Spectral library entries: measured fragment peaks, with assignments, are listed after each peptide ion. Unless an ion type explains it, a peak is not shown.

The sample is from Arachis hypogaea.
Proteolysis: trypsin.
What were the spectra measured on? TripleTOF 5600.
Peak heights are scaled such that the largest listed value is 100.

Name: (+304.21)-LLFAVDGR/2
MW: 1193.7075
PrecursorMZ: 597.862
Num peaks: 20
112.088 2 Imm-R-17
158.096 4 y1-17
175.122 5 y1
215.117 6 y2-17
232.143 52 y2
330.138 3 y3-17
332.201 3 internal-LFA
347.171 3 y3
390.295 3 a1
418.296 23 b1
517.275 5 y5
531.385 10 b2
650.447 2 a3
664.346 11 y6
678.443 5 b3
749.486 3 b4
777.425 16 y7
848.565 2 b5
963.579 3 b6
1194.720 100 precursor
Posterior probability: 0.99

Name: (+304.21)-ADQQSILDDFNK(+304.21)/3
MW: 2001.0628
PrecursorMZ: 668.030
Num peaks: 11
305.215 58 intact tag
376.243 47 b1
451.326 100 y1
491.276 51 b2
565.357 44 y2
619.347 33 b3
747.401 27 b4
816.408 29 b5-18
942.501 19 y5
947.510 53 b6
1055.587 21 y6
Posterior probability: 0.99

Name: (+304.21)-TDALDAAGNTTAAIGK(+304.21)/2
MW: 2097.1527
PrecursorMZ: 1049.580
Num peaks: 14
406.254 32 b1
491.314 19 y2-17
508.335 54 y2
521.285 47 b2
592.323 36 b3
692.461 29 y4
705.417 34 b4
763.492 16 y5
820.442 100 b5
891.481 69 b6
962.515 44 b7
1019.517 23 b8
1041.074 27 precursor-17^2
1217.601 19 b10-17
Posterior probability: 0.99

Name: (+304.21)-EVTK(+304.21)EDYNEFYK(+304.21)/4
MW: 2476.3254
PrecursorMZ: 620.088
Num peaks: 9
136.075 73 Imm-Y
305.214 34 intact tag
434.249 44 b1
451.320 100 y1
614.380 36 y2
778.428 12 internal-TK(+304.21)ED
858.954 13 b9^2
1310.737 17 b6
1587.829 23 b8
Posterior probability: 0.99

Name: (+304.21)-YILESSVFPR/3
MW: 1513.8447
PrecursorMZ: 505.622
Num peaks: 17
102.055 11 Imm-E
136.076 14 Imm-Y
158.094 20 y1-17
175.120 34 y1
255.146 30 y2-17
272.172 24 y2
305.212 33 intact tag
402.213 13 y3-17
419.243 29 y3
440.288 18 a1
459.243 10 y8-17^2
468.279 100 b1
581.371 27 b2
605.340 14 y5
692.375 25 y6
694.434 11 b3
821.424 16 y7
Posterior probability: 0.99